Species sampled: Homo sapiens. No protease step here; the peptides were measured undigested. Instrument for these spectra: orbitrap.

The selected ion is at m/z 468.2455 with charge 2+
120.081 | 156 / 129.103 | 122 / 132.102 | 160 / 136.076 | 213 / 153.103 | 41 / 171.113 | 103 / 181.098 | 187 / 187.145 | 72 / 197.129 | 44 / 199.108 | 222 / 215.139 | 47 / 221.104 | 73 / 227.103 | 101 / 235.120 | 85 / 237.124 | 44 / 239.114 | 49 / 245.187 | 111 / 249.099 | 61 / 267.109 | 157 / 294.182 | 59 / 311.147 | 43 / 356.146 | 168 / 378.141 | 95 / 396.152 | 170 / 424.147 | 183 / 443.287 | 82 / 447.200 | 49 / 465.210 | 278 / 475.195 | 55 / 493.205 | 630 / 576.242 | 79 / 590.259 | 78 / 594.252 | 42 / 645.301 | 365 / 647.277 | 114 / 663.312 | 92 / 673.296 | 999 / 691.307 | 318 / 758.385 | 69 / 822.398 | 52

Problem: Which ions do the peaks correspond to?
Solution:
y1 +L: 132.102
y2 +L: 245.187
y4 +PT: 443.287
b2 +PE: 227.103
b3 +E: 356.146
b4 +H: 493.205
b5 +P: 590.259
b6 +T: 691.307
b4-18: 475.195
b6-18: 673.296
a2: 199.108
a4: 465.210
a6: 663.312
internal-TL-28: 187.145
internal-TL-18: 197.129
internal-TL: 215.139
internal-HP: 235.120
internal-EH-28: 239.114
internal-EH-18: 249.099
internal-EH: 267.109
internal-EEH-18: 378.141
internal-EEH: 396.152

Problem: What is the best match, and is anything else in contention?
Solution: PEEHPTLL
Estimated confidence: 0.99

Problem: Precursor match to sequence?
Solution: Taking 468.2453 as the calculated m/z, the error equals +0.5 ppm.